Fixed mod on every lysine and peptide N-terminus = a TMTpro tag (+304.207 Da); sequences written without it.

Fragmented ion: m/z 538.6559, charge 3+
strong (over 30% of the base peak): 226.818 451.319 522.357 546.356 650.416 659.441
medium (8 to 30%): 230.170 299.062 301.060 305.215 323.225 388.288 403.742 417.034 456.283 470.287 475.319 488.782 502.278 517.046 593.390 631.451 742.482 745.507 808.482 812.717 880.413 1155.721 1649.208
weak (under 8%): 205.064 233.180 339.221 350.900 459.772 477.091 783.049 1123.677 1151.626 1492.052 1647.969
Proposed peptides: {"GIAIM(ox)GTGAAK": "99%"}
Modifications: oxidation on M5 | Theoretical neutral mass: 1612.9468 Da | Backbone bonds with an ion: 8 of 10 | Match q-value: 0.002 | From protein: Cell division protein FtsZ (ftsZ, Q6MIG9) | Location: 222-232 | Organism: Bdellovibrio bacteriovorus | Observed mass: 1612.946 Da | Order taken from the database: G1-I2, G6-T7
Assigned peaks: {"205.06": "internal-M(ox)G", "305.22": "whole tag", "451.32": "y1", "475.32": "b2", "522.36": "y2", "546.36": "b3", "593.39": "y3", "650.42": "y4", "659.44": "b4", "742.48": "b5-CH4SO", "808.48": "y6"}

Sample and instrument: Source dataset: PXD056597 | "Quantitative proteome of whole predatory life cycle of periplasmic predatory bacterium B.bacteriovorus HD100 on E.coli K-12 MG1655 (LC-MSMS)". Source organism: Bdellovibrio bacteriovorus HD100. The sample: strain: HD100 and K-12 MG1655; material: cell pellet; genotype: wild type; medium: Ca/HEPES buffer. The proteins had been digested by trypsin. Acquired on Orbitrap Fusion Lumos.